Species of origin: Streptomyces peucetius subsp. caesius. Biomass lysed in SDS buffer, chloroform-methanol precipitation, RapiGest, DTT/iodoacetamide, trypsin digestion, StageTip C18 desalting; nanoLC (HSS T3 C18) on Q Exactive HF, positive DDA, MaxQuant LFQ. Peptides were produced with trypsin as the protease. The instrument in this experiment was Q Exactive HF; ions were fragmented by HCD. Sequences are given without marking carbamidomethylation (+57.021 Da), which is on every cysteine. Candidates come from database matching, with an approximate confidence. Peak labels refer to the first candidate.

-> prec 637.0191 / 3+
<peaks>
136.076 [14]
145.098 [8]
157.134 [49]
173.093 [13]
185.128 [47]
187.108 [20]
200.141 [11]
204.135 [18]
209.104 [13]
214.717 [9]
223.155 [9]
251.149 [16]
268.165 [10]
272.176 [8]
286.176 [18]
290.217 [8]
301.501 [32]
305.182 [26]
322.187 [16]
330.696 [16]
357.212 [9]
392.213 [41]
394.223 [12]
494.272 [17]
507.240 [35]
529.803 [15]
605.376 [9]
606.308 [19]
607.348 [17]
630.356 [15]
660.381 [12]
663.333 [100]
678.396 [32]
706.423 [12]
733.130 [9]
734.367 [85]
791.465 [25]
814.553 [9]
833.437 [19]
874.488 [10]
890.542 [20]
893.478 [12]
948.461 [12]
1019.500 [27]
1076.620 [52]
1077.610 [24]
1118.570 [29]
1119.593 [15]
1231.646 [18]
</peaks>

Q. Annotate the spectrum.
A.
internal AT-CO 145.098
a2 157.134
internal AT 173.093
b2 185.128
y2-NH3 187.108
y2 204.135
internal AH 209.104
internal HL-CO 223.155
internal HL 251.149
b3-H2O 268.165
b3 286.176
y3 305.182
internal LAH 322.187
b7-H2O++ 330.696
b4 357.212
y4 392.213
y5 507.240
b11-H2O++ 529.803
y6 606.308
b7-H2O 660.381
y7 663.333
b7 678.396
y8 734.367
b8 791.465
y9 833.437
b9 890.542
y10 948.461
y11 1019.500
b11 1076.620
y12 1118.570
y13 1231.646

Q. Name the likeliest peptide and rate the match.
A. LATALAHLVADVAGVDSTGK (99%)

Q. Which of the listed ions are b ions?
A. b2, b3, b4, b7, b8, b9 and b11.

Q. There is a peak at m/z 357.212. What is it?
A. That peak, m/z 357.212, is b4: the first 4 residues (LATA), charge 1+.

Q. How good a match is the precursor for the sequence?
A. theoretical_mz=637.0178; error=+2.0 ppm.

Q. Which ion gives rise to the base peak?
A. Peak m/z 663.333 -> y7: the last 7 residues (GVDSTGK), charge 1+.